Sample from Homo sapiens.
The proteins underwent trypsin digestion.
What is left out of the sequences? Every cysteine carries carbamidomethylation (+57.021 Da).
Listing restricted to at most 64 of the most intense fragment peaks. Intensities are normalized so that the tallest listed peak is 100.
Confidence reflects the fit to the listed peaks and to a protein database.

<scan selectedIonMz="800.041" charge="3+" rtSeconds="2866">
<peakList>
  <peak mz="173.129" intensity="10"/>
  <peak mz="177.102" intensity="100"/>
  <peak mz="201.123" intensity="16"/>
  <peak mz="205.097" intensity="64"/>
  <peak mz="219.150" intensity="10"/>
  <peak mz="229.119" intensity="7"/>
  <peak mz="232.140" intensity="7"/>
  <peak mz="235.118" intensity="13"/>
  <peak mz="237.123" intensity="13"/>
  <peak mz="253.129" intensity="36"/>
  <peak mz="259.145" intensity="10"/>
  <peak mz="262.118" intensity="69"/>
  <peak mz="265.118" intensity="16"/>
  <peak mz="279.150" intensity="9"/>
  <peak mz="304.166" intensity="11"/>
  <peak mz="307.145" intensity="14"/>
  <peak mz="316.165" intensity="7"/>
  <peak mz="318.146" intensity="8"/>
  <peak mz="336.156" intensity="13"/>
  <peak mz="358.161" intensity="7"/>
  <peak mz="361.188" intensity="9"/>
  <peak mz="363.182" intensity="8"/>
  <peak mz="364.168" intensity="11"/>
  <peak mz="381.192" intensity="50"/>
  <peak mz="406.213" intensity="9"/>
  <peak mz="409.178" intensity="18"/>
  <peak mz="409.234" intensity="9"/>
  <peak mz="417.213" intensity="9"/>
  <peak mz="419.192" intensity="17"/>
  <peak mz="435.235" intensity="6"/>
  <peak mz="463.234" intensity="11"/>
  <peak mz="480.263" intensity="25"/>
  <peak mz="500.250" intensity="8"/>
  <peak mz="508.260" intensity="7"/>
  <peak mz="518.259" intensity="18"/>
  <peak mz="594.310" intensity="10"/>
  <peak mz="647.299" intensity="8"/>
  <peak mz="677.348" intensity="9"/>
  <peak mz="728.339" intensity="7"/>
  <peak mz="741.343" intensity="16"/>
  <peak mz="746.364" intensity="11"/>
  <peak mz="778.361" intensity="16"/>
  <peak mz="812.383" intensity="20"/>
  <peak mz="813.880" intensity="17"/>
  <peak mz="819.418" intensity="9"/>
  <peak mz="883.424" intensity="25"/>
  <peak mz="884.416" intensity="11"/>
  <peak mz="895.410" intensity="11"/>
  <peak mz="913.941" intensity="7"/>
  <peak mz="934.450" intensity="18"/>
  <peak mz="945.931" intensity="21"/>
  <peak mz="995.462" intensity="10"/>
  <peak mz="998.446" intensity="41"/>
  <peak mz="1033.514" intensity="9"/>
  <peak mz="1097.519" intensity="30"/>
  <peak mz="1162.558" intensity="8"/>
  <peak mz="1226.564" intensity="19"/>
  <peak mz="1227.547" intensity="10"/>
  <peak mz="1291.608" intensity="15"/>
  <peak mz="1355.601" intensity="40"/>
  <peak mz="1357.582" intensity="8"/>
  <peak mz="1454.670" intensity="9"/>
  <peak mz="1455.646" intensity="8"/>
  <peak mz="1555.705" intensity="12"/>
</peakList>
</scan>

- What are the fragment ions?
  a2 177.102
b3 262.118
b2 205.097
y9 998.446
y12 1355.601
y2 253.129
y10 1097.519
y8 883.424
y4 480.263
y17^2+ 945.931
y7 812.383
y11 1226.564
y9-CH4SO 934.450
y15^2+ 813.880
y6 741.343
y14^2+ 778.361
internal VT 201.123
internal TY 265.118
y12-CH4SO 1291.608
internal TY-CO 237.123
internal TYA 336.156
y2-H2O 235.118
y14 1555.705
y16^2+ 895.410
y14-CH4SO^2+ 746.364
internal GFV 304.166
y5 594.310
internal VT-CO 173.129
y18^2+ 995.462
y3 409.234
y8-CH4SO 819.418
y13 1454.670
y6-CH4SO 677.348
y10-CH4SO 1033.514
y11-CH4SO 1162.558
internal TYA-H2O 318.146
internal VE 229.119
b5 508.260
internal VEE 358.161
y17-CH4SO^2+ 913.941

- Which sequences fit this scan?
  GFGFVTYATVEEVDAAM[Oxidation]NARPH
Assignment confidence: 99%

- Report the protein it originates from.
  Heterogeneous nuclear ribonucleoprotein A1 (HNRNPA1, P09651), residues 56 to 77 (shared; other genes: 1).